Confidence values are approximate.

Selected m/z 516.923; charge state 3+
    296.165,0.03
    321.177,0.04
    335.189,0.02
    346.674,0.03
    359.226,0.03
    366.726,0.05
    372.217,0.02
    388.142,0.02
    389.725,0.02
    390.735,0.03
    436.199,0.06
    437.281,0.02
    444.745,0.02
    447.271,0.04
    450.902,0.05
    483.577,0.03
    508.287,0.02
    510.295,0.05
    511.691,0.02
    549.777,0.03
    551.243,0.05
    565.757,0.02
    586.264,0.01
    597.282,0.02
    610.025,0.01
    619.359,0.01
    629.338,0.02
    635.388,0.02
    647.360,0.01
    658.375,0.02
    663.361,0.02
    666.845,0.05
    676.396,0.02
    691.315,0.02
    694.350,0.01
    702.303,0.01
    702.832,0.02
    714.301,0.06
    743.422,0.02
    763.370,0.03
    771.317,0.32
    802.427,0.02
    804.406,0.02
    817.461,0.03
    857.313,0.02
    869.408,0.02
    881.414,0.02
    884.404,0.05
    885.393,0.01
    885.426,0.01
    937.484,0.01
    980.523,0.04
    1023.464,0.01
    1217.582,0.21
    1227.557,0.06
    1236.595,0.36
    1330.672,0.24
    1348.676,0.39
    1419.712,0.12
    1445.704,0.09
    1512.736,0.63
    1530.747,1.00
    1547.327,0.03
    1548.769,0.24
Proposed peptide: EAIK(hib)HIGYDDSSK - 0.85
Modified residues: hydroxyisobutyrylation on K4 | Monoisotopic mass: 1547.7468 Da | Backbone bonds with an ion: 7 of 12 | Protein: S-adenosylmethionine synthase isoform type-2 (Mat2a, Q3THS6) | Organism: Mus musculus | Order not shown by the fragments: I3-H5, Y8-D9, S11-K13
Fragment matches: y3 321.177 | y4 436.199 | y6 714.301 | y7 771.317 | y8 884.404 | y11 1348.676 | y12 1419.712 | b6 2+ 389.725 | y10-H2O 1217.582 | y11-H2O 1330.672 | b3-H2O 296.165 | b4-H2O 510.295 | b5-H2O 647.360 | b7-H2O 817.461 | b8-H2O 980.523

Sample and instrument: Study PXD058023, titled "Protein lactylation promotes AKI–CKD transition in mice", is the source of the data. The sample was taken from Mus musculus. Conditions of this sample: material: kidney. Enzymatic digestion was performed using trypsin. The mass spectrometer was timsTOF Pro. These are deconvoluted peaks, so an ion of higher charge, the precursor included, can appear at its 1+ m/z.